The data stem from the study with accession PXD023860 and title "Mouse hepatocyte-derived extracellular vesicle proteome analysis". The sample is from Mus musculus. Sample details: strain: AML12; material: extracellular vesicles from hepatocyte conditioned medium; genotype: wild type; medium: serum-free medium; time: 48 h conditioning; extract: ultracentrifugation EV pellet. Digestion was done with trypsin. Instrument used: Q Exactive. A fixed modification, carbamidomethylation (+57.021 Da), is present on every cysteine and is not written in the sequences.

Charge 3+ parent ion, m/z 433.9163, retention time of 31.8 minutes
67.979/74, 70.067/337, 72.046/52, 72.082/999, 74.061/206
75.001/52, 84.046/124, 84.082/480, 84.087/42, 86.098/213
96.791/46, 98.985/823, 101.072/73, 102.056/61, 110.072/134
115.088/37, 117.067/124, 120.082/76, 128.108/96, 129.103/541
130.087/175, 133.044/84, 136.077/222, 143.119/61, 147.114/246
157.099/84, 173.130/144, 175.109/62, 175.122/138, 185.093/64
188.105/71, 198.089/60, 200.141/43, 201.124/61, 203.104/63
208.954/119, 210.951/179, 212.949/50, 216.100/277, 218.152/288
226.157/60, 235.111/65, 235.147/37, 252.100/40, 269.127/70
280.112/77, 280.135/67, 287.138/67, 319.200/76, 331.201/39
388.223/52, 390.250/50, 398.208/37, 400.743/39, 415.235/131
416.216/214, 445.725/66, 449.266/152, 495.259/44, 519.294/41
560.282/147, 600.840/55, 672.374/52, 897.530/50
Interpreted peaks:
y1 +K	147.114
y1(2+)	74.061
y3 +PS	331.201
y4 +G	388.223
y7 +NGL	672.374
y8(2+) +K	400.743
y9 +P	897.530
y9(2+)	449.266
y12(2+) +TTT	600.840
b2 +VT	201.124
y1-H2O	129.103
y1-NH3	130.087
y3-H2O(2+)	157.099
a2	173.130
immonium P	70.067
immonium V	72.082
immonium K-NH3	84.082
immonium L/I	86.098
Peptide matches:
* VTTTPKNGLGPSK [99%]
Mods: none
Precursor error: +5.9 ppm
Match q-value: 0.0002
Protein: Fibronectin (Fn1, P11276)
Protein's organism: Mus musculus
Measured neutral mass: 1298.727 Da